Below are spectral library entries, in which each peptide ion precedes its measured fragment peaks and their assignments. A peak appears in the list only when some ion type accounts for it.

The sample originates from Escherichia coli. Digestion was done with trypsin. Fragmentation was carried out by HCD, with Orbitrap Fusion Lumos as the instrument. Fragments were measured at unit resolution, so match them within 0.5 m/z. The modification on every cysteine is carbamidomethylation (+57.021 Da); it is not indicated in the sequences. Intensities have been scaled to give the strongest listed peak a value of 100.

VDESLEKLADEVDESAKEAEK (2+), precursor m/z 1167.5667
129.12 100 <y(1)-H2O>
147.17 27 <y(1)>
215.18 45 <b(2)>
258.20 32 <y(2)-H2O>
316.18 24 <a(3)>
330.24 42 <y(3)-NH3>
344.15 34 <b(3)>
347.28 36 <y(3)>
413.27 49 <b(4)-H2O>
431.27 33 <b(4)>
476.23 38 <y(4)>
516.37 24 <a(5)>
526.24 40 <b(5)-H2O>
544.37 36 <b(5)>
604.40 49 <y(5)>
655.41 23 <b(6)-H2O>
673.42 22 <b(6)>
675.51 25 <y(6) or y(12) 2+>
762.39 27 <y(7)>
767.41 29 <y(14) 2+>
891.55 29 <y(8)>
896.55 45 <b(8)-H2O>
914.59 38 <b(8)>
985.61 26 <b(9)>
1006.49 24 <y(9)>
1100.72 21 <b(10)>
1420.74 46 <y(13)>
How sure: 99%

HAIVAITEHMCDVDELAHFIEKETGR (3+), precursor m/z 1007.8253
110.19 24 <immonium H>
120.18 29 <immonium F>
175.17 28 <y(1)>
181.20 33 <a(2)>
209.12 100 <b(2)>
232.16 21 <y(2)>
304.20 45 <b(3)-H2O>
322.25 45 <b(3)>
333.20 19 <y(3)>
421.31 24 <b(4)>
462.28 12 <y(4)>
492.38 30 <b(5)>
493.31 13 <b(5) M+1>
558.95 25 <y(9) 2+>
590.45 30 <y(5)>
605.38 15 <b(6)>
702.38 28 <y(6)-NH3>
719.41 25 <y(6)>
832.42 20 <y(7)>
979.61 46 <y(8)>
980.59 18 <y(8) M+1>
1025.64 18 <y(17) 2+>
1094.32 26 <y(18) 2+>
1116.59 23 <y(9)>
1117.56 13 <y(9) M+1>
1170.66 13 <y(10)-NH3>
1187.75 26 <y(10)>
1188.67 12 <y(10) M+1>
1208.96 12 <y(20) 2+>
1351.02 11 <y(23) 2+>
How sure: 99%

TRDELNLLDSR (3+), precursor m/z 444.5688
158.19 10 <y(1)-NH3>
175.22 27 <y(1)>
241.21 7 <b(2)-NH3>
244.22 5 <y(2)-H2O>
262.22 100 <y(2)>
373.20 12 <b(3)>
377.27 55 <y(3)>
378.26 10 <y(3) M+1>
421.92 8 <b(7) 2+>
474.27 14 <a(4)>
490.34 33 <y(4)>
491.28 7 <y(4) M+1>
502.28 54 <b(4)>
503.24 12 <b(4) M+1>
603.43 14 <y(5)>
615.34 19 <b(5)>
616.32 9 <b(5) M+1>
717.46 7 <y(6)>
729.36 49 <b(6)>
730.35 19 <b(6) M+1>
842.47 31 <b(7)>
843.44 7 <b(7) M+1>
How sure: 99%

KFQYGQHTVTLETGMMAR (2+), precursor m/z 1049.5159
136.11 74 <immonium Y>
175.14 85 <y(1)>
246.20 29 <y(2)>
258.16 25 <b(2)-H2O>
276.13 59 <b(2)>
377.30 26 <y(3)>
386.27 43 <b(3)-H2O>
404.23 39 <b(3)>
565.28 33 <y(5)>
666.38 82 <y(6)>
735.44 27 <b(6)-NH3>
752.41 38 <b(6)>
795.36 44 <y(7)>
796.33 29 <y(7) M+1>
889.49 31 <b(7)>
908.49 42 <y(8)>
1009.57 94 <y(9)>
1010.56 44 <y(9) M+1>
1040.71 41 <prec-H2O 2+>
1108.64 60 <y(10)>
1109.65 34 <y(10) M+1>
1209.67 100 <y(11)>
1210.67 66 <y(11) M+1>
1346.72 86 <y(12)>
1347.68 58 <y(12) M+1>
1531.82 44 <y(14)>
1532.83 37 <y(14) M+1>
How sure: 99%